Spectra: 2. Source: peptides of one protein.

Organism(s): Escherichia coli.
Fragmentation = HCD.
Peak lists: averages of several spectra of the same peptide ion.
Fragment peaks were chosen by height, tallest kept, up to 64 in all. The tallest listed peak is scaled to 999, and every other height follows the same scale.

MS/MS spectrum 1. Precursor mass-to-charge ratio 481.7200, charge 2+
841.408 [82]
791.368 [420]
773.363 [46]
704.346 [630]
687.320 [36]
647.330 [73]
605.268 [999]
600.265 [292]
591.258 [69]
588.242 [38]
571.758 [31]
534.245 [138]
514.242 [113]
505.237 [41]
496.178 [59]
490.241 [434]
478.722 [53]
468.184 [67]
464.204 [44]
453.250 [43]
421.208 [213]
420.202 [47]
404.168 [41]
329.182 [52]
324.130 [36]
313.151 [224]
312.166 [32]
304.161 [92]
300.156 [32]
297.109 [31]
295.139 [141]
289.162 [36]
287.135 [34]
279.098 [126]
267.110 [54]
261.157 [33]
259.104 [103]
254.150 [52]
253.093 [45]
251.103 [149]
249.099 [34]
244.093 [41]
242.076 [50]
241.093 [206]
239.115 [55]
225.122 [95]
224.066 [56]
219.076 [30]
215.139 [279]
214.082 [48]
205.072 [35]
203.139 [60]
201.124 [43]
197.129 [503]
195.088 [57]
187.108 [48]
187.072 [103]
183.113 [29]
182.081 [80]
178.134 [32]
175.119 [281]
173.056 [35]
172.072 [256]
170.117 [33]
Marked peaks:
  172.072 b2
  175.119 y1
  187.108 SV internal
  241.093 b3-H2O
  242.076 b3-NH3
  259.104 b3
  287.135 y2-NH3
  304.161 y2
  490.241 y3
  588.242 y4-NH3
  605.268 y4
  773.363 y6-H2O
  791.368 y6
Best candidate: GNSVDWER
Confidence: 99%

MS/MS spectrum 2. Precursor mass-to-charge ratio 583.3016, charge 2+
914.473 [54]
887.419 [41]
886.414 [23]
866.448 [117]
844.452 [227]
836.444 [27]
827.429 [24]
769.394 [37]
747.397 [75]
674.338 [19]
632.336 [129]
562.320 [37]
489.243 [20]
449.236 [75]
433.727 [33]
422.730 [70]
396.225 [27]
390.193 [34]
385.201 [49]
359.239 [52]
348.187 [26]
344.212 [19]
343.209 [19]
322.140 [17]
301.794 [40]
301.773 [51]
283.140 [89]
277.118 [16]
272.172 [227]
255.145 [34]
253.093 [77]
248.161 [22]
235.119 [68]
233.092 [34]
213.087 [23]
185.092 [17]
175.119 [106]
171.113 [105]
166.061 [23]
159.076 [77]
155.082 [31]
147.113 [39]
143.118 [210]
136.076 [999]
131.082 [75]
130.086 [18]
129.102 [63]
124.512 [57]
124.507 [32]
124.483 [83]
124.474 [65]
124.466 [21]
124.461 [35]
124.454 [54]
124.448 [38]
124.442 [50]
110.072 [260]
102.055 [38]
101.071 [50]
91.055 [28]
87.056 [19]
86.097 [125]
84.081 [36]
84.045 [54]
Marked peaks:
  84.045 immonium E-H2O
  86.097 immonium L/I
  102.055 immonium E
  110.072 immonium H
  143.118 a2
  171.113 b2
  175.119 y1
  359.239 y3
  385.201 y7 2+
  433.727 y8 2+
  489.243 y9-H2O 2+
  632.336 y6
  769.394 y7
  866.448 y8
Best candidate: GIEPHGTDALR
Confidence: 99%

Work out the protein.
Valine--tRNA ligase (valS, P07118).

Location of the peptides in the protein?
GNSVDWER (133-140), GIEPHGTDALR (605-615).

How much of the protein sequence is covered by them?
That is 19 of 951 residues, so 2%.